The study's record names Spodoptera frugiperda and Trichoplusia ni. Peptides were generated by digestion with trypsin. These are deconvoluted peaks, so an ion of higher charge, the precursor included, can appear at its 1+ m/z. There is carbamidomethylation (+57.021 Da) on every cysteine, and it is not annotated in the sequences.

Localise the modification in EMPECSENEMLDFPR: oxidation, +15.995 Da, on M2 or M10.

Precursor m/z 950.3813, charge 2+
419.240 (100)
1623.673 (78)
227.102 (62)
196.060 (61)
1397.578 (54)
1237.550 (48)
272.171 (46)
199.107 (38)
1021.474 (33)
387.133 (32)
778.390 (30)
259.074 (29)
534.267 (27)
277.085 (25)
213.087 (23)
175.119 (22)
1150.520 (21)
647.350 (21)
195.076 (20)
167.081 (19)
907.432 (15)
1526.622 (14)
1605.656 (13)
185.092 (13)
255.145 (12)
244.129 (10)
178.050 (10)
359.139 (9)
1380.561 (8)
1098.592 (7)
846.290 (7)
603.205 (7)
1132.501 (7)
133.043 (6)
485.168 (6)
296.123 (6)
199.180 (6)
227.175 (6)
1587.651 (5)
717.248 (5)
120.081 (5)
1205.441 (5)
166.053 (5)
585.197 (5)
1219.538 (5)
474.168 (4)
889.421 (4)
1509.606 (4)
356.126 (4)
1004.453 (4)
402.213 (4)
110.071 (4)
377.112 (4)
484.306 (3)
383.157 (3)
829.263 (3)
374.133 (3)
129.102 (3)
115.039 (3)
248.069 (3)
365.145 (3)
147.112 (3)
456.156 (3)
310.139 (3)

It is on M2, making the peptide EM(+15.99)PECSENEMLDFPR. Putting the modification on M2 matches y10 at 1237.550, y11 at 1397.578 and y13 at 1623.673; putting it on M10 does not.

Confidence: high
Peak assignments: 175.119 y1, 272.171 y2, 419.240 y3, 534.267 y4, 647.350 y5, 778.390 y6, 907.432 y7, 1021.474 y8, 1150.520 y9, 1237.550 y10, 1397.578 y11, 1526.622 y12, 1623.673 y13, 277.085 b2, 374.133 b3, 255.145 y2-NH3, 402.213 y3-NH3, 889.421 y7-H2O, 1004.453 y8-NH3, 1132.501 y9-H2O, 1219.538 y10-H2O, 1380.561 y11-NH3, 1509.606 y12-NH3, 1605.656 y13-H2O, 213.087 b2-CH4SO, 259.074 b2-H2O, 310.139 b3-CH4SO, 356.126 b3-H2O, 485.168 b4-H2O, 199.107 int(PE-CO), 227.102 int(PE), 248.069 int(CS), 377.112 int(ECS), 387.133 int(PEC), 474.168 int(PECS), 603.205 int(PECSE), 717.248 int(PECSEN), 120.081 F immonium, 133.043 C(cam) immonium